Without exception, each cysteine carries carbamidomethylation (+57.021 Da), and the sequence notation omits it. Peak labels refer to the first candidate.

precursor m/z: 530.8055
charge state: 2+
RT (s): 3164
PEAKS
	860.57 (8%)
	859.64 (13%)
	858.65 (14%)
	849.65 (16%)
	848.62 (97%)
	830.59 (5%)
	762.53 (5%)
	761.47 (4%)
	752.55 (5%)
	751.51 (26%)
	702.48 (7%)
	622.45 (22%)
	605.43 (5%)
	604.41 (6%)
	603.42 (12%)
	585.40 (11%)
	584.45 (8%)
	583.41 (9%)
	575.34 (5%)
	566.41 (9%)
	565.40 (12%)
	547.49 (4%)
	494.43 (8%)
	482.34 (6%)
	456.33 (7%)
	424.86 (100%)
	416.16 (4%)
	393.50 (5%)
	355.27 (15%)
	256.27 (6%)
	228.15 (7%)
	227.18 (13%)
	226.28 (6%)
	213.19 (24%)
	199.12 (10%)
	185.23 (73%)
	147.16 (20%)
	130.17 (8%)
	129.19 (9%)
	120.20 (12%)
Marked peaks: y7^2+ at 424.86, y7 at 848.62, a2 at 185.23, y6 at 751.51, b2 at 213.19, y5 at 622.45, y1 at 147.16, y7 isotope at 849.65, imm(F) at 120.20, y1-H2O at 129.19, y4 at 494.43, y3 at 393.50, y6 isotope at 752.55, y7-H2O at 830.59
First choice: VLPEQTFVK - almost certain, 99%
Elemental formula: C50H81N11O14; Monoisotopic mass: 1059.5964 Da; Explained intensity: 66%; Source protein: Elongation factor Ts (tsf, Q9RU80); Position in protein: 231-239; Species: Deinococcus radiodurans

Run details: Enzyme used for proteolysis: trypsin. The technique used to fragment the peptides was HCD. Fragments were measured at unit resolution, so match them within 0.5 m/z.